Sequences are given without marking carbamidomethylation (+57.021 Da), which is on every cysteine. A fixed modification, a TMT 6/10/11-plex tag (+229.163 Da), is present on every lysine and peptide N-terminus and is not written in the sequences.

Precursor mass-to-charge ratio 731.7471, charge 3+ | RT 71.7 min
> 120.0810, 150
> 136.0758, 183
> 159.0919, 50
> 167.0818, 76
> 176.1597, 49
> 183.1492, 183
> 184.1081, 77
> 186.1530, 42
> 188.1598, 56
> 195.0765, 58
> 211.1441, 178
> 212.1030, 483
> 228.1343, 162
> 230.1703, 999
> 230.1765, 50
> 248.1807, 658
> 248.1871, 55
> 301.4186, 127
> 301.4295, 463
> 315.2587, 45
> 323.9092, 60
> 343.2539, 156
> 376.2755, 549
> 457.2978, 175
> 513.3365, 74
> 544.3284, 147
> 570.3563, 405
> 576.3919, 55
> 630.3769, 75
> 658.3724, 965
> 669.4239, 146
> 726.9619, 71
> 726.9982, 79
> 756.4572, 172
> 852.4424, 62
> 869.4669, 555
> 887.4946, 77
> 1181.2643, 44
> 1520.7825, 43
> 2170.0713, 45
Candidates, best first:
1. INSNPNPLVQMSVGHK - very strong, 99%
Mods: only the fixed ones
Calculated monoisotopic mass: 2192.2142 Da
Precursor mass error: +2.4 ppm
Cleavages seen: 11 of 15
Protein match: Extended synaptotagmin-2 (Esyt2, Q3TZZ7)
Residues: 478-493
Order not fixed by the main ion series: P5-N6, P7-Q10
Annotation:
mz,ion
183.1492,internal PL-CO
184.1081,internal NP-CO
211.1441,internal PL
212.1030,internal NP
228.1343,internal VQ
230.1703,intact tag
315.2587,a(1)+
343.2539,b(1)+
376.2755,y(1)+
457.2978,b(2)+
513.3365,y(2)+
544.3284,b(3)+
570.3563,y(3)+
630.3769,a(4)+
658.3724,b(4)+
669.4239,y(4)+
756.4572,y(5)+
852.4424,b(6)-NH3+
869.4669,b(6)+
887.4946,y(6)+

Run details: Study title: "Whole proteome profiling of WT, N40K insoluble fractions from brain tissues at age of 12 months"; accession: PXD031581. Origin (species): Mus musculus. Sample conditions: run type: fraction series; material: hippocampus; time: 12 months of age; extract: RIPA-insoluble fraction (8 M urea, 2% SDS); tmt mix: wild type and N40K transgenic; fraction: 25. Enzyme: trypsin. Spectra were recorded on Q Exactive HF using HCD fragmentation.